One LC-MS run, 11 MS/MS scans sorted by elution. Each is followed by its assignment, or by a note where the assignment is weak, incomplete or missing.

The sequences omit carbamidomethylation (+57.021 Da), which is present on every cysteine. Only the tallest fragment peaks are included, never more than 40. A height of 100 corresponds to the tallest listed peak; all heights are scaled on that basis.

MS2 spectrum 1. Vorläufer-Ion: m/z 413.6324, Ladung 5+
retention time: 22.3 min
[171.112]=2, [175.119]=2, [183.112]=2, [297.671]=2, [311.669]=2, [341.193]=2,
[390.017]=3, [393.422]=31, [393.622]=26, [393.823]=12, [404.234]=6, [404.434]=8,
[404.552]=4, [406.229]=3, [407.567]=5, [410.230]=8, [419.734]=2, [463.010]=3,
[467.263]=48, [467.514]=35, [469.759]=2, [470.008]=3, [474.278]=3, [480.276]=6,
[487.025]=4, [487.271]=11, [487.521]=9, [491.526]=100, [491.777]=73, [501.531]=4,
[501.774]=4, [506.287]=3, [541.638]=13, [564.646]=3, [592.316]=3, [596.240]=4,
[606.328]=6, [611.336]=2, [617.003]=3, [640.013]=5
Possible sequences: no reliable match

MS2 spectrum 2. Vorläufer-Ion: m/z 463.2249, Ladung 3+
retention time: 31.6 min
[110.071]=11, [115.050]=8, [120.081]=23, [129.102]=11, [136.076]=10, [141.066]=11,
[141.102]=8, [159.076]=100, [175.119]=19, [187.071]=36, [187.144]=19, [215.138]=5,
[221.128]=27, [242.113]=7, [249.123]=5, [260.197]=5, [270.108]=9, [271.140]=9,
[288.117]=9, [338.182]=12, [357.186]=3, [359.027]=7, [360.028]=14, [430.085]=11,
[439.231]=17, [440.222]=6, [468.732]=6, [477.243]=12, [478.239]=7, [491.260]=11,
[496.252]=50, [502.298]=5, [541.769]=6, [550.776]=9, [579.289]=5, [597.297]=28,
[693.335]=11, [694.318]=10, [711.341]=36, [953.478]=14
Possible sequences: no reliable match

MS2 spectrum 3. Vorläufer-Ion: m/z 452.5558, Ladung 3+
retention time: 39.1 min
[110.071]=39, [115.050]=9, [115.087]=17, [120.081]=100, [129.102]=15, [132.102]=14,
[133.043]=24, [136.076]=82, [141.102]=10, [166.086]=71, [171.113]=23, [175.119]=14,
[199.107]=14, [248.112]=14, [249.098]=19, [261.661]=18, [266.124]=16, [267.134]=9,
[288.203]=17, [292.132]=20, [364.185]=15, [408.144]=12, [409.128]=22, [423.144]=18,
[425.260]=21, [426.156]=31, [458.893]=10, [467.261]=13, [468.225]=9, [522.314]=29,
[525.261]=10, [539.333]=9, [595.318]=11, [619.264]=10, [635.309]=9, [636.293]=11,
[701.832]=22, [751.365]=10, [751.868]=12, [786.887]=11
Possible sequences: none found

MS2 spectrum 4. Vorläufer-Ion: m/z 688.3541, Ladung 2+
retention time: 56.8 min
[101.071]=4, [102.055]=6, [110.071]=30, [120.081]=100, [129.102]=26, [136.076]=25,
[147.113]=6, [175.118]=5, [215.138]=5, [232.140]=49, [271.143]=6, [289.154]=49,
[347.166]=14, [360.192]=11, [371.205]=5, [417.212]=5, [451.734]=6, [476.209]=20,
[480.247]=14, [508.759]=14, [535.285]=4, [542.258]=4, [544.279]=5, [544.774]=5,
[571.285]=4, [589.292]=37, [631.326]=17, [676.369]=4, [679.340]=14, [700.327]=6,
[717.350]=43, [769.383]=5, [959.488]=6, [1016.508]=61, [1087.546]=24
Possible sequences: unidentified

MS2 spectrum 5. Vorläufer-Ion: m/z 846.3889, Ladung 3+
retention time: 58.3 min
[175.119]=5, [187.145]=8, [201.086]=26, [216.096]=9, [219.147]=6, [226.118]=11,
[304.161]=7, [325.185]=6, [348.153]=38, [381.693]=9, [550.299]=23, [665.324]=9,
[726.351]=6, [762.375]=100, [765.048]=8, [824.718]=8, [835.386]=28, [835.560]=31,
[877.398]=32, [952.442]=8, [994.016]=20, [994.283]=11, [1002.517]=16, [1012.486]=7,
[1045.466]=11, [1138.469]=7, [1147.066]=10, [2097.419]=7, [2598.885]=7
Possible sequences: unassigned

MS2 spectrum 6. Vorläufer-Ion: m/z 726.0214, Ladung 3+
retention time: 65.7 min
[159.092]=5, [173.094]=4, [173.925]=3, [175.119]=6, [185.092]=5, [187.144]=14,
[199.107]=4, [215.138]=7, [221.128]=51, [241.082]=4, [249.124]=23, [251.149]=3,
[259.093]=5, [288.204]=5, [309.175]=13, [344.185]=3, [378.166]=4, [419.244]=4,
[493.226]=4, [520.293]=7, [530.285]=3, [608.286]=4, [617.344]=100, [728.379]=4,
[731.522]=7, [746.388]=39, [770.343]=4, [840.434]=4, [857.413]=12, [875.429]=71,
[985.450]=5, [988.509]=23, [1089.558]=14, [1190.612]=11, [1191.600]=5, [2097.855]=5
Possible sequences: not identified

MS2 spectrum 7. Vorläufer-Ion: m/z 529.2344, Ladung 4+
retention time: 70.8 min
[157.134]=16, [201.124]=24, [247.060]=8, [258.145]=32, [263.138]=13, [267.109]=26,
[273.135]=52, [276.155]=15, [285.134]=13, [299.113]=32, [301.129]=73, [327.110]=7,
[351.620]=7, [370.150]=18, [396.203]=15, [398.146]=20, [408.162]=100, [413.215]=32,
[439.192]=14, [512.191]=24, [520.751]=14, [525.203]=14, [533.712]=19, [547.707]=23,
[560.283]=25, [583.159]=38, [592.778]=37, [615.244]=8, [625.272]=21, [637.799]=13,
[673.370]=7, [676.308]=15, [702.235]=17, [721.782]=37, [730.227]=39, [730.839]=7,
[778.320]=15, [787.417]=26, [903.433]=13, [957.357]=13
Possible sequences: no peptide assigned

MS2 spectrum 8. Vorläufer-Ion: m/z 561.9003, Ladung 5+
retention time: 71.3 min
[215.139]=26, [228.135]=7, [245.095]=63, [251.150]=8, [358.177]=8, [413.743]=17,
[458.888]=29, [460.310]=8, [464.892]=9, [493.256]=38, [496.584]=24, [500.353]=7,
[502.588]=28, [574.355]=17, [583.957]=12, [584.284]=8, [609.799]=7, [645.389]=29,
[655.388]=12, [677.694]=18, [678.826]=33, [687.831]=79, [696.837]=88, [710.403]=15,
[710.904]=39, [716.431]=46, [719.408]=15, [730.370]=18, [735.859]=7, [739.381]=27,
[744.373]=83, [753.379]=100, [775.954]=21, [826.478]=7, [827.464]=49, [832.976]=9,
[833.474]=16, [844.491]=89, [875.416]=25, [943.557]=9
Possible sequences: no reliable match

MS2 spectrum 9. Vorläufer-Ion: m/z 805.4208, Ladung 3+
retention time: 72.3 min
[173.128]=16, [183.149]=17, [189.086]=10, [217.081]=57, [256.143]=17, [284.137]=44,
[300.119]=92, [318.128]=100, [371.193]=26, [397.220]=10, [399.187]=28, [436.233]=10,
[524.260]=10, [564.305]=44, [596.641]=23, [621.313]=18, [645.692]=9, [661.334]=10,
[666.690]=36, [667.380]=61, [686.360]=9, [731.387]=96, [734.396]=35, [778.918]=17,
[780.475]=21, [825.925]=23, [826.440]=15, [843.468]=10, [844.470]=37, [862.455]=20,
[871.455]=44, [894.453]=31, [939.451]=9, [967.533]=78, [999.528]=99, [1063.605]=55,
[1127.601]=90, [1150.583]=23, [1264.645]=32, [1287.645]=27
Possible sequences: no reliable match

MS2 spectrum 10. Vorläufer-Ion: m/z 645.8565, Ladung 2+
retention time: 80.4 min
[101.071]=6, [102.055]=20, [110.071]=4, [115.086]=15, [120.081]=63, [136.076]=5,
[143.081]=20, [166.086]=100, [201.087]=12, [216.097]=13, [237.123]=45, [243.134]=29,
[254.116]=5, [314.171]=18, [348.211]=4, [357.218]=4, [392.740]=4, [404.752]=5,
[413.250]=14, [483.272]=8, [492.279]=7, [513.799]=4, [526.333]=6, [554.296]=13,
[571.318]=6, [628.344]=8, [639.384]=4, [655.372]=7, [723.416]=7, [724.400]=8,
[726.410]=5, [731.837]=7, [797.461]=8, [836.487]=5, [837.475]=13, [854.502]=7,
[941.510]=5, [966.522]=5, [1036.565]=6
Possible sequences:
  TPLLWTQTLAF (likely, 70%)
Labelled peaks: immonium Q at 101.071, immonium F at 120.081, y1 at 166.086, y2 at 237.123, b8 at 941.510, b9-18 at 1036.565

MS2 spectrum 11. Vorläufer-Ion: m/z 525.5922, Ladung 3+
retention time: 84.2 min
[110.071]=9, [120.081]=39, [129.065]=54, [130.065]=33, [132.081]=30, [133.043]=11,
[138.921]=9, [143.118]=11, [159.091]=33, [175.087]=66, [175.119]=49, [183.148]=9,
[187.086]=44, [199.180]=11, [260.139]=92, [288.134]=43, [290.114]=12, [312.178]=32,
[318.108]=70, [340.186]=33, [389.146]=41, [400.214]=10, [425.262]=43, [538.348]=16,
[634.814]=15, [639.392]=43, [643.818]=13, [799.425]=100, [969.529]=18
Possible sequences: unidentified

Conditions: In terms of species, the sample is from Mus musculus. The sample: material: macrophages; treatment: interleukin-4; extract: K-ε-GG ubiquitin remnant peptide enrichment. The protease used was trypsin. The mass spectrometer used was Q Exactive, with HCD as the fragmentation method.